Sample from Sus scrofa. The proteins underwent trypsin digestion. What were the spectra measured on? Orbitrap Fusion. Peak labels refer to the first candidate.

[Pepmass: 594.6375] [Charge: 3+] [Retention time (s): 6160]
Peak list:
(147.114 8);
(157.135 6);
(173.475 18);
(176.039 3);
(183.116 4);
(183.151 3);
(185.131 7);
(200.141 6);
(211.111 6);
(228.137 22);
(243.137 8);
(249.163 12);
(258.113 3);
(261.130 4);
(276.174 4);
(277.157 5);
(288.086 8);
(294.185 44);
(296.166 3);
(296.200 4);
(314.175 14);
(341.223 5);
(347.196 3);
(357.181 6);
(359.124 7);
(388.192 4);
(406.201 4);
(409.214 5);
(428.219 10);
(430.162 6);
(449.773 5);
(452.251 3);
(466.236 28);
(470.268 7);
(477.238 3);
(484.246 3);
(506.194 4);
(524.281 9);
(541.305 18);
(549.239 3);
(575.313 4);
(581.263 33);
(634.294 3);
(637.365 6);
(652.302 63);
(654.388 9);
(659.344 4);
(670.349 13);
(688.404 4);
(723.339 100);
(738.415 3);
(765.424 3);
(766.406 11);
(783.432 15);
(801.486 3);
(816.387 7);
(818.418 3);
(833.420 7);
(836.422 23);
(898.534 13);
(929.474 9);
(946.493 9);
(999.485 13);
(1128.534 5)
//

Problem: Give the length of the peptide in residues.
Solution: 16 residues.

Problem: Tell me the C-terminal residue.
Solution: Lysine, K.

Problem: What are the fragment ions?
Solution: y1 = 147.114 | int(AI-28) = 157.135 | int(AI) = 185.131 | a2 = 200.141 | b2-17 = 211.111 | b2 = 228.137 | int(LE) = 243.137 | int(AAD) = 258.113 | y2-18 = 276.174 | y2-17 = 277.157 | int(DGD) = 288.086 | y2 = 294.185 | int(LEA-18) = 296.166 | int(LEA) = 314.175 | b3 = 341.223 | int(NLE) = 357.181 | int(ADGD) = 359.124 | int(IEY-18) = 388.192 | int(IEY) = 406.201 | y3 = 409.214 | int(NLEA) = 428.219 | b4-18 = 452.251 | y4 = 466.236 | b4 = 470.268 | int(AIEY) = 477.238 | b5-17 = 524.281 | b5 = 541.305 | y5 = 581.263 | y6-18 = 634.294 | b6-17 = 637.365 | y6 = 652.302 | b6 = 654.388 | y7 = 723.339 | b7-18 = 765.424 | b7-17 = 766.406 | b7 = 783.432 | y8-18 = 818.418 | y8 = 836.422 | b8-17 = 929.474 | b8 = 946.493 | y9 = 999.485 | y10 = 1128.534

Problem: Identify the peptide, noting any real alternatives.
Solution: LNLEAIEYLAADGDFK
Est. probability: 99%

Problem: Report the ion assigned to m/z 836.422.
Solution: m/z 836.422 is assigned as y8, that is, the last 8 residues (LAADGDFK), charge 1+.

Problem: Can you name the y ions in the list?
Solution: y1, y2, y3, y4, y5, y6, y7, y8, y9 and y10.

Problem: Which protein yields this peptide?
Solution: Galectin (A0A4X1V5B0), residues 228 to 243; the same sequence is also encoded elsewhere (other genes: 5).